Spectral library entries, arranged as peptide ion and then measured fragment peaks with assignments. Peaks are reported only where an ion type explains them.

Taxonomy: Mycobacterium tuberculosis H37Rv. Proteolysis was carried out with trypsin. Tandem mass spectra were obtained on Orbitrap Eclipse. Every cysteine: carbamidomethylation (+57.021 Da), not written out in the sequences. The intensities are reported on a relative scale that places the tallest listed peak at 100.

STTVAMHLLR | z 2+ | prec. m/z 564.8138
<peaks>
110.071, int 19 [imm(H)]
171.077, int 13 [b2-H2O]
175.119, int 36 [y1]
189.087, int 11 [b2]
272.125, int 51 [b3-H2O]
370.716, int 14 [y6++]
371.188, int 8 [b4-H2O]
401.290, int 16 [y3]
461.773, int 9 [y8-H2O++]
470.776, int 12 [y8++]
538.349, int 35 [y4]
669.388, int 39 [y5]
740.427, int 100 [y6]
839.494, int 45 [y7]
940.536, int 33 [y8]
</peaks>
Conf.: confident